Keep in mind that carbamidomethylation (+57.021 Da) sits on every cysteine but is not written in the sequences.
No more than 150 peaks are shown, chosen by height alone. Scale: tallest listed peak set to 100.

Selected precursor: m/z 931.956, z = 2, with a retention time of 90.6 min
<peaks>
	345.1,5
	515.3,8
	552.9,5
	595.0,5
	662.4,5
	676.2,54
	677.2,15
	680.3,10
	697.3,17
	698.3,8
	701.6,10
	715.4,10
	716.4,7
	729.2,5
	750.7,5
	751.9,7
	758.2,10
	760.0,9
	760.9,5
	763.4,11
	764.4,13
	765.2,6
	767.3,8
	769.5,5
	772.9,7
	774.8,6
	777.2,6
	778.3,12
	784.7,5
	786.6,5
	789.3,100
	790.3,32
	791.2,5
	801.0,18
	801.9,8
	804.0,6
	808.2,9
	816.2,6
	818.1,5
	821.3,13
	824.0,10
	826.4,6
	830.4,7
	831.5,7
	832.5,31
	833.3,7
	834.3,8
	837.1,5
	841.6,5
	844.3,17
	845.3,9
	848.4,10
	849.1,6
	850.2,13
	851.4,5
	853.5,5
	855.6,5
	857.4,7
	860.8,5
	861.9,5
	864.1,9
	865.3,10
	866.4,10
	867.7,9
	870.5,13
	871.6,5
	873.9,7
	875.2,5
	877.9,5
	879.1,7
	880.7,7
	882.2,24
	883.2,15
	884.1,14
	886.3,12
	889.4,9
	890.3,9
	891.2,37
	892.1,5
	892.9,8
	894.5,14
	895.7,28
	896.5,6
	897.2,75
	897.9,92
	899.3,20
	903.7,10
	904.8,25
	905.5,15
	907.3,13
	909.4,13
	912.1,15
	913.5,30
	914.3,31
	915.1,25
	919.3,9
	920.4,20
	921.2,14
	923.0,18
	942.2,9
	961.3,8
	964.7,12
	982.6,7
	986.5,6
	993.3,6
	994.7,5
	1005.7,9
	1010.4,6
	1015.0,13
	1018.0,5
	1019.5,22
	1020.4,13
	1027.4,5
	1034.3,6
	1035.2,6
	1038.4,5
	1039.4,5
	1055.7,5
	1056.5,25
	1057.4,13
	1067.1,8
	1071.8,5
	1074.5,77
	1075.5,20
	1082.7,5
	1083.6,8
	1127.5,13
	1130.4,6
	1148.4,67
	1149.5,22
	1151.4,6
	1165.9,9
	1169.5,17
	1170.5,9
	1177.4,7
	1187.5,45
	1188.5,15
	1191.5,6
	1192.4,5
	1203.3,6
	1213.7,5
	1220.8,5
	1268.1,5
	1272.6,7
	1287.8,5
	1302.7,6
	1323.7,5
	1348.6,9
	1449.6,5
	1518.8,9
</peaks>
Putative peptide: VNSLTSIETELPFSYY 0.90
Modifications: none; Calculated mass: 1861.8986 Da; Share of listed intensity explained: 33%; Bonds covered: 7 of 15; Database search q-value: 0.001; Order not fixed by the main ion series: V1-L4, S6-I7, T9-E10, P12-S14
Assigned peaks:
| m/z | ion |
|---|---|
| 789.3 | y6 |
| 1074.5 | b10 |
| 1148.4 | y9 |
| 676.2 | y5 |
| 1187.5 | b11 |
| 790.3 | y6 iso1 |
| 1056.5 | b10-H2O |
| 1149.5 | y9 iso1 |
| 1019.5 | y8 |
| 1075.5 | b10 iso1 |
| 923.0 | p-H2O 2+ |
| 844.3 | b8 |
| 697.3 | b7-H2O |
| 1169.5 | b11-H2O |
| 677.2 | y5 iso1 |
| 1188.5 | b11 iso1 |
| 1020.4 | y8 iso1 |
| 715.4 | b7 |
| 1348.6 | y11 |
| 845.3 | b8 iso1 |
| 1518.8 | b14 |
| 515.3 | b5 |
| 826.4 | b8-H2O |
| 1130.4 | y9-H2O |
| 345.1 | y2 |
| 1449.6 | y12 |

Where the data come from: The digestion used trypsin. Fragmentation mode: CID. Expect fragment mass errors of up to 0.5 m/z.